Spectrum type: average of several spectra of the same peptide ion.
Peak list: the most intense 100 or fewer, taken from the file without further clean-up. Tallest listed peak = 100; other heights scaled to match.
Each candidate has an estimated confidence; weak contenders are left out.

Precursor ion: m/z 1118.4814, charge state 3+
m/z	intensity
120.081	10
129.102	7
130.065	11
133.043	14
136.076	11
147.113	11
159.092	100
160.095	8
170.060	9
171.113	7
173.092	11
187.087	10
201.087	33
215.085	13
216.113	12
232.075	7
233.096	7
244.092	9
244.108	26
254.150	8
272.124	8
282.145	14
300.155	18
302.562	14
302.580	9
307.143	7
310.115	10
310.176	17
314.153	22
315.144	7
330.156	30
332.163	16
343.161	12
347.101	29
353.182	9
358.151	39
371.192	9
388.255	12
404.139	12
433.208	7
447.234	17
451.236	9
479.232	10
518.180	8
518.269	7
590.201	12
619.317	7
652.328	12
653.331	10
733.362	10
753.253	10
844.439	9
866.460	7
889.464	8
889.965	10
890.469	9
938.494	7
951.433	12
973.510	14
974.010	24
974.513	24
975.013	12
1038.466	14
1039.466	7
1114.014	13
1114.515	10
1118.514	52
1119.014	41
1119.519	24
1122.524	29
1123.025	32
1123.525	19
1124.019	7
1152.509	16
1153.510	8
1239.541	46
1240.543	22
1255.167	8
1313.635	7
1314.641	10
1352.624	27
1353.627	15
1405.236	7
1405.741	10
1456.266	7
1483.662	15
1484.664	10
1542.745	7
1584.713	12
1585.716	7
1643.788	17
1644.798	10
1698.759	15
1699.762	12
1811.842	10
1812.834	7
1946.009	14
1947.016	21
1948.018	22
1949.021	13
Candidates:
  [Carbamyl]-AGWC[Carbamidomethyl]ADYNEPTSFLNTMLSNSSMNTAHYK [secure, 99%]
Modified residues: carbamylation on the N-terminus and carbamidomethylation on C4
Calculated mass: 3352.4223 Da
Share of listed intensity explained: 50%
Protein match: Periplasmic oligopeptide-binding protein OppA (oppA, P23843)
Residues: 440-468
Species: Escherichia coli
Explained peaks:
mz,ion
120.08,imm(F)
129.10,y1-H2O+
133.04,imm(C(cam))
136.08,imm(Y)
147.11,y1+
159.09,imm(W)
160.10,imm(W) M+1
310.18,y2+
314.15,MLS-H2O internal
330.16,a3+
332.16,MLS internal
347.10,C[Carbamidomethyl]AD internal
358.15,b3+
404.14,GWC[Carbamidomethyl] internal
433.21,PTSF internal
447.23,y3+
518.18,b4+
518.27,y4+
619.32,y5+
733.36,y6+
951.43,y8+
1038.47,y9+
1039.47,y9+ M+1
1114.01,y20-NH3++
1114.52,y20-NH3++ M+1
1122.52,y20++
1123.03,y20++ M+1
1123.53,y20++ M+2
1124.02,y20++ M+3
1152.51,y10+
1153.51,y10+ M+1
1239.54,y11+
1240.54,y11+ M+1
1352.62,y12+
1353.63,y12+ M+1
1483.66,y13+
1484.66,y13+ M+1
1584.71,y14+
1585.72,y14+ M+1
1698.76,y15+
1699.76,y15+ M+1
1811.84,y16+
1812.83,y16+ M+1

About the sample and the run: organism=Escherichia coli. The data were collected using HCD fragmentation.